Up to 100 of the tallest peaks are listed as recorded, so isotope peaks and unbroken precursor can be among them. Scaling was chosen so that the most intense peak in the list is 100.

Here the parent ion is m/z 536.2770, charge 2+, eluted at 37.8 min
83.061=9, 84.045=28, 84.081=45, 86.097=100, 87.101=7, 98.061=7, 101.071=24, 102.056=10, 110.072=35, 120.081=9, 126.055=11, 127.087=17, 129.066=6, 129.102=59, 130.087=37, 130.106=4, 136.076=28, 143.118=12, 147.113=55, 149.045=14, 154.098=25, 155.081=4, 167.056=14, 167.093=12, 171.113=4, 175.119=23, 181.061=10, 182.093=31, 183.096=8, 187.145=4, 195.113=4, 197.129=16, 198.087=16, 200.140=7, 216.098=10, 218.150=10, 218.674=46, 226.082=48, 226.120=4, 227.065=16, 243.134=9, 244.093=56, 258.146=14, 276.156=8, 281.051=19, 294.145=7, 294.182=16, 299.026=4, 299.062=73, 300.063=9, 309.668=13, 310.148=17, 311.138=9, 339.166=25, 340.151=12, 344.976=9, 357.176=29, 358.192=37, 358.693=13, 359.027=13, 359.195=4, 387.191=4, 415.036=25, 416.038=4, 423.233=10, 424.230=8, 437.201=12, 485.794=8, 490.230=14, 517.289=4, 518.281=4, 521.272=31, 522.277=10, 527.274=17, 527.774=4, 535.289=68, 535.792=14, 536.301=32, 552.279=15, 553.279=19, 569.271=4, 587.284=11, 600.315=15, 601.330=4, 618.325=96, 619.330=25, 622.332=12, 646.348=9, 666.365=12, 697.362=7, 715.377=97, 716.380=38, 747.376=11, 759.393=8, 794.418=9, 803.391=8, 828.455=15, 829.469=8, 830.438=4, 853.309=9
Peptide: QDLPPPGGYK
Confidence: confident
Alternatives: none found
Theoretical neutral mass: 1070.5397 Da
Share of listed intensity explained: 53%
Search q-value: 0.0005
From protein: NADH dehydrogenase [ubiquinone] 1 alpha subcomplex subunit 13 (ND-B16.6, Q9W402)
Protein positions: 12-21
Order not shown by the fragments: Q1-D2, P6-Y9
Annotation: 147.11 -> y(1) | 521.27 -> y(5) | 618.33 -> y(6) | 309.67 -> y(6)²⁺ | 715.38 -> y(7) | 358.19 -> y(7)²⁺ | 828.46 -> y(8) | 244.09 -> b(2) | 357.18 -> b(3) | 129.10 -> y(1)-H2O | 130.09 -> y(1)-NH3 | 226.08 -> b(2)-H2O | 227.07 -> b(2)-NH3 | 339.17 -> b(3)-H2O | 340.15 -> b(3)-NH3 | 437.20 -> b(4)-NH3 | 101.07 -> a(1) | 216.10 -> a(2) | 527.27 -> precursor-H2O²⁺ | 127.09 -> int PG-CO | 155.08 -> int PG | 195.11 -> int PP | 569.27 -> int PPPGGY | 84.05 -> imm. Q-NH3 | 84.08 -> imm. K-NH3 | 86.10 -> imm. L/I | 136.08 -> imm. Y | 87.10 -> imm. L/I M+1 | 130.11 -> y(1)-H2O M+1 | 358.69 -> y(7)²⁺ M+1 | 359.20 -> y(7)²⁺ M+2 | 522.28 -> y(5) M+1 | 527.77 -> precursor-H2O²⁺ M+1 | 619.33 -> y(6) M+1 | 716.38 -> y(7) M+1

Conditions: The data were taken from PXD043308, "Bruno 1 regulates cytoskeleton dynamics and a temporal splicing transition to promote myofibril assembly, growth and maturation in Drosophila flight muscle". The sample derives from Drosophila melanogaster. Experimental condition: material: flight muscle. Proteins were cut into peptides with trypsin. How were the spectra acquired? On Q Exactive HF, using HCD.